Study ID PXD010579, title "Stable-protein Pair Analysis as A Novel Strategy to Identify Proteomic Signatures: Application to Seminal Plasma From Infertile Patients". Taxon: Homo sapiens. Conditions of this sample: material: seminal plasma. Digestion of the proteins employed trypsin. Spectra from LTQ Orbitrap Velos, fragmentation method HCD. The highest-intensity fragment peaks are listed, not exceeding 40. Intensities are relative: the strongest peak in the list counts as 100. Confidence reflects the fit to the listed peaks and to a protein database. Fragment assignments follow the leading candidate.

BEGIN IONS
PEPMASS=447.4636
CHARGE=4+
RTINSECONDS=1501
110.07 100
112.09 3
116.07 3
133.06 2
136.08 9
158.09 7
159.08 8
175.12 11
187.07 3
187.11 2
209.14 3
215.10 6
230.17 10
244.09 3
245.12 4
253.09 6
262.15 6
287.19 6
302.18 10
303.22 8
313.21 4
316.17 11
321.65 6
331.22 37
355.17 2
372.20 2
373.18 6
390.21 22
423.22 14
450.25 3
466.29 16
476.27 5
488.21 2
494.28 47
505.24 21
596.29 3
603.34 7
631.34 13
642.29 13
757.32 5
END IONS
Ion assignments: y1 +R (175.12); y2 +S (262.15); y3 +Q (390.21); y4 +D (505.24); y5 +H (642.29); y5++ (321.65); y6 +D (757.32); b1 +(tmt)-T (331.22); b2 +Y (494.28); b3 +H (631.34); b3++ (316.17); b5++ +VD (423.22); y1-NH3 (158.09); y2-NH3 (245.12); y3-H2O (372.20); y3-NH3 (373.18); y4-NH3 (488.21); b2-H2O (476.27); a1 (303.22); a2 (466.29); a3 (603.34); int. DA-CO (159.08); int. DA (187.07); int. VD-CO (187.11); int. VD (215.10); int. DQ (244.09); int. DH (253.09); imm H (110.07); imm R-NH3 (112.09); imm Y (136.08); cleaved tag (230.17)
Best candidate: (tmt)-TYHVDANDHDQSR
Match probability: 0.99
Modified residues: a TMT 6/10/11-plex tag on the N-terminus
Explained intensity: 92%
Bonds covered: 10 of 12
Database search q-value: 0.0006
Protein: Semenogelin-1 (SEMG1, P04279)
Precursor neutral mass: 1785.825 Da
Peptide ends: one end was not made by the enzyme